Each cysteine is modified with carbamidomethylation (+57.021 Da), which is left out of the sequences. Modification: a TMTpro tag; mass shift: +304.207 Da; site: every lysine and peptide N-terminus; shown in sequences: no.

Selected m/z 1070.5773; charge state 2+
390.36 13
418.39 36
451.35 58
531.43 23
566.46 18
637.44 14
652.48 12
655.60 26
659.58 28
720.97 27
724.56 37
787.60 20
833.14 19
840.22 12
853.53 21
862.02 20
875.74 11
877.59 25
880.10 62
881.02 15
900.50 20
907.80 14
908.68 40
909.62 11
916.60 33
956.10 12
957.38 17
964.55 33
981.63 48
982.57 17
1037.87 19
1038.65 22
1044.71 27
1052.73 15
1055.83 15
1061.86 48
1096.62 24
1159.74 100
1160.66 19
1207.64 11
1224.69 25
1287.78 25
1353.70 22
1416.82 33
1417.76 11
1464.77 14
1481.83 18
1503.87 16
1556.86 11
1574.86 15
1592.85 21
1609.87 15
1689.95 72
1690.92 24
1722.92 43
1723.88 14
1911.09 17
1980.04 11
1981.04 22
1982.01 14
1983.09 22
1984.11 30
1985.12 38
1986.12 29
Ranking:
#1 IIQQEQDQESADK, 0.99
Modified residues: only the fixed ones
Share of listed intensity explained: 64%
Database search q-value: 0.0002
From protein: Centriole and centriolar satellite protein OFD1 (OFD1, O75665)
Residues: 964-976
Protein's organism: Homo sapiens
Stretches of unproven order: none
Explained peaks: 1159.74 b7 | 1689.95 b12 | 451.35 y1 | 1061.86 prec-18^2 | 981.63 y6 | 1722.92 y12 | 724.56 y4 | 418.39 b1 | 1416.82 b9 | 964.55 y6-17 | 916.60 b5 | 659.58 b3 | 1044.71 b6 | 1224.69 y8 | 1287.78 b8 | 1690.92 b12 13C | 1096.62 y7 | 531.43 b2 | 1353.70 y9 | 853.53 y5 | 1592.85 y11-17 | 862.02 y12^2 | 787.60 b4 | 1160.66 b7 13C | 566.46 y2 | 1481.83 y10 | 982.57 y6 13C | 1503.87 b10 | 1574.86 b11 | 1609.87 y11 | 1723.88 y12 13C | 1464.77 y10-17 | 637.44 y3 | 390.36 a1 | 1207.64 y8-17 | 1417.76 b9 13C | 1556.86 b11-18

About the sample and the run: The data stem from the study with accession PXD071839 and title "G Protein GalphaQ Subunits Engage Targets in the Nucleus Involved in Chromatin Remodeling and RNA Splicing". The biological source of the sample is Homo sapiens. Sample conditions: strain: HEK293A; material: cells; extract: streptavidin pulldown of biotinylated proteins; multiplexed conditions: Galphaq(Q209L)-TurboID, Galphaq(wild type)-TurboID, TurboID-CaaX control. Proteolytic enzyme: trypsin. Instrument and fragmentation method: Orbitrap Fusion, CID. Low-resolution MS/MS; allow 0.5 m/z on fragment masses.